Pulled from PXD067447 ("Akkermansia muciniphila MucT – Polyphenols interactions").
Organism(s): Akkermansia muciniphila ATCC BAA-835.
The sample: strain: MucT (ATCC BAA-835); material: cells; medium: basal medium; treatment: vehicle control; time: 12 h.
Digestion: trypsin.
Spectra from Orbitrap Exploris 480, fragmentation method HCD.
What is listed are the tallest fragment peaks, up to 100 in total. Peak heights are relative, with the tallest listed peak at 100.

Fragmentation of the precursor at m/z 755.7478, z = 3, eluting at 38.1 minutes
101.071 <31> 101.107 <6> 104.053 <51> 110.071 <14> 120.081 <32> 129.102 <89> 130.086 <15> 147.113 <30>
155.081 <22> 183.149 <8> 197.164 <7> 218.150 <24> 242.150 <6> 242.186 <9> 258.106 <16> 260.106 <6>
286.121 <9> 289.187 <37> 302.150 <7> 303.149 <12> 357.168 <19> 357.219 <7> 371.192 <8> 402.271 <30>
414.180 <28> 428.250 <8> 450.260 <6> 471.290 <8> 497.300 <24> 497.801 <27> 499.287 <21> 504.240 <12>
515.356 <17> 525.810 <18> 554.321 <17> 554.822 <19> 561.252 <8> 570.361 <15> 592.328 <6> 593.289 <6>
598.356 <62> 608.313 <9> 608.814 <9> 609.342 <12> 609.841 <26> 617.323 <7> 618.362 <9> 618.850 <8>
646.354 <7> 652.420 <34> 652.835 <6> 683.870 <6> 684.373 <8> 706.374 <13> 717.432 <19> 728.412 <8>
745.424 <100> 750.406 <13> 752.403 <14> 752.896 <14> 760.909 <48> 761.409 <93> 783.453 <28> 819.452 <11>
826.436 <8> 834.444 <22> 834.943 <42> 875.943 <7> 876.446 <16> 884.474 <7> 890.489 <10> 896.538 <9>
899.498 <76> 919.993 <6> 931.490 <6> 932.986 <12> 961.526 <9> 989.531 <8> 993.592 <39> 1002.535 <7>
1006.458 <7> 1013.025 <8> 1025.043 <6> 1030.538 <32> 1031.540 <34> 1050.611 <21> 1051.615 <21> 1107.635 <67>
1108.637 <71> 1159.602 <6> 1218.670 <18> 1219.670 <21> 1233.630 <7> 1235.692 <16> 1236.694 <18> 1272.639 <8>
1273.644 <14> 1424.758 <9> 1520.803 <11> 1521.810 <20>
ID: KLDAAVFPGMQGGPLMHIIAAK (99%)
Chemical formula: C103H169N27O26S2; Mass error: +1.9 ppm; Intensity explained: 78%; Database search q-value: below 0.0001; Source protein: Serine hydroxymethyltransferase (glyA, B2UM06); Precursor neutral mass: 2264.222 Da; Order taken from the database: K1-L2, D3-A4, P8-G9
Explained peaks: 745.424 b7, 129.102 y1-H2O, 899.498 b9, 1108.637 y11 isotope, 1107.635 y11, 598.356 b6, 104.053 imm M, 760.909 y15(2+), 834.943 y16(2+) isotope, 993.592 y9, 289.187 y3, 1031.540 b10 isotope, 652.420 y6, 1030.538 b10, 120.081 imm F, 101.071 imm Q, 402.271 y4, 147.113 y1, 414.180 int. PGMQ, 783.453 y7, 497.801 y9(2+) isotope, 609.841 y12-NH3(2+), 218.150 y2, 497.300 y9(2+), 834.444 y16(2+), 155.081 int. PG, 499.287 b5, 1051.615 y10 isotope, 1050.611 y10, 1219.670 y12-NH3 isotope, 1521.810 y15 isotope, 554.822 y11(2+) isotope, 717.432 a7, 1218.670 y12-NH3, 1236.694 y12 isotope, 525.810 y10(2+), 554.321 y11(2+), 515.356 y5, 1235.692 y12, 258.106 int. DAA, 130.086 y1-NH3, 570.361 a6, 110.071 imm H, 1520.803 y15, 608.814 b12(2+) isotope, 286.121 int. PGM, 608.313 b12(2+), 896.538 y8, 242.186 b2, 428.250 b4, 1272.639 b13, 371.192 int. LDAA, 471.290 a5, 684.373 y13(2+) isotope, 875.943 b17(2+), 302.150 int. FPG, 260.106 int. MQ, 101.107 a1, 592.328 int. PLMHI, 683.870 y13(2+), 242.150 int. AAV